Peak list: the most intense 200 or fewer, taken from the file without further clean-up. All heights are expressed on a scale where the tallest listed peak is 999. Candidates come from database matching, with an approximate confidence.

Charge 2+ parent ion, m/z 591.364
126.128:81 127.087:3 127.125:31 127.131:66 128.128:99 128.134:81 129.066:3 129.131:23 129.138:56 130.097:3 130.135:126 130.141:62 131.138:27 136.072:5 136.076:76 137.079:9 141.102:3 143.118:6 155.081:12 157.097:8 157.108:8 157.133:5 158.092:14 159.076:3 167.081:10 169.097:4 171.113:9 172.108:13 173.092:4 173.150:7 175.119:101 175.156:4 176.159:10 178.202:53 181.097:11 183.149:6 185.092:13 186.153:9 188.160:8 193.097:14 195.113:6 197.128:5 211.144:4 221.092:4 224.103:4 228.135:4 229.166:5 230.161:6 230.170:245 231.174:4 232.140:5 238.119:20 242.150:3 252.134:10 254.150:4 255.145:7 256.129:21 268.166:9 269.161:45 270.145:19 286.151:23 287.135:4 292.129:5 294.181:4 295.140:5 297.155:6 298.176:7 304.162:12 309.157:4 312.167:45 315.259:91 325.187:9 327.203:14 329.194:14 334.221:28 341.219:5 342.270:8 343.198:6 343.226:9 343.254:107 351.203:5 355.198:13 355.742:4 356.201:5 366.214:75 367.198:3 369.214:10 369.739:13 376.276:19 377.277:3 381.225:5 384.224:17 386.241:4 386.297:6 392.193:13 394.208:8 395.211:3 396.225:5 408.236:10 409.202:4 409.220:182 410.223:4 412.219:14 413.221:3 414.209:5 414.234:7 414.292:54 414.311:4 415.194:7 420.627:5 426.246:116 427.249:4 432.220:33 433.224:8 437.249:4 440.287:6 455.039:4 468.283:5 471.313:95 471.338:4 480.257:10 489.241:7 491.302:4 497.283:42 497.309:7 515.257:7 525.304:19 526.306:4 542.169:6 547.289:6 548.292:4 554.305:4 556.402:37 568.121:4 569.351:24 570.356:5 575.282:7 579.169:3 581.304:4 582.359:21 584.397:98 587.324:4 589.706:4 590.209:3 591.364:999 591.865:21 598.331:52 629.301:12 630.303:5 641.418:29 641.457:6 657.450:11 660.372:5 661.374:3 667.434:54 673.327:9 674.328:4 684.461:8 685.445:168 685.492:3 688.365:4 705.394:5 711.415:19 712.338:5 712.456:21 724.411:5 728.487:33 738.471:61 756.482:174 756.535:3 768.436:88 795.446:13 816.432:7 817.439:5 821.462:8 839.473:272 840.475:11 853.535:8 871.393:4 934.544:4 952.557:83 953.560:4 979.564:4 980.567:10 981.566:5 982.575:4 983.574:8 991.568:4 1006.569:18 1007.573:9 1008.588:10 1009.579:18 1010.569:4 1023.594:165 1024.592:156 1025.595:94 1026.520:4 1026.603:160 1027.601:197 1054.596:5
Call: (+229.16)-IAGITAPPGR (firm, 99%)
Chemical formula: C50[13C]4H93N14[15N]O14; Monoisotopic mass: 1180.7131 Da; Intensity explained: 66%; Cleavages seen: 9 of 9; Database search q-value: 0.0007; Source protein: Succinate--CoA ligase [ADP/GDP-forming] subunit alpha, mitochondrial (Suclg1, Q9WUM5); Position in protein: 286-295; Precursor neutral mass: 1180.713 Da; Order not shown by the fragments: none
Peak labels:
126.128: reporter
127.087: PG-CO internal
127.125: reporter
127.131: reporter
128.128: reporter
128.134: reporter
129.066: AG internal
129.131: reporter
129.138: reporter
130.135: reporter
130.141: reporter
131.138: reporter
141.102: AP-CO internal
143.118: GI-CO internal
155.081: PG internal
157.108: y1-H2O
158.092: y1-NH3
169.097: AP internal
171.113: GI internal
173.092: TA internal
175.119: y1
195.113: PP internal
230.170: whole tag
231.174: whole tag M+1
232.140: y2
242.150: AGI internal
252.134: PPG internal
270.145: TAP internal
312.167: y3-NH3
315.259: a1
329.194: y3
343.198: AGIT internal
343.254: b1
367.198: TAPP internal
386.297: a2
408.236: y4-H2O
409.220: y4-NH3
410.223: y4-NH3 M+1
414.292: b2
426.246: y4
427.249: y4 M+1
471.313: b3
480.257: y5-NH3
497.283: y5
556.402: a4
581.304: y6-NH3
582.359: precursor-H2O(2+)
584.397: b4
591.364: precursor(2+)
591.865: precursor(2+) M+1
598.331: y6
657.450: a5
667.434: b5-H2O
685.445: b5
711.415: y7
728.487: a6
738.471: b6-H2O
756.482: b6
768.436: y8
821.462: y9-H2O
839.473: y9
840.475: y9 M+1
853.535: b7

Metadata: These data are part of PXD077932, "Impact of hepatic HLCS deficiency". Organism(s): Mus musculus. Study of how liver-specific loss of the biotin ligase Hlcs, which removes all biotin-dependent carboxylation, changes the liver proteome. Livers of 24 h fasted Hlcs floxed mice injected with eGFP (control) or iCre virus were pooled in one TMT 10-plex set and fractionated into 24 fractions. Conditions of this sample: run type: fraction series; material: liver; genotype: Hlcs floxed; time: 24 h fasted; tmt mix: eGFP-injected control and iCre-injected Hlcs liver knockout; fraction: 8. Peptides were produced with trypsin as the protease. The peptide ions were fragmented by HCD; the mass spectrometer was Orbitrap Fusion Lumos.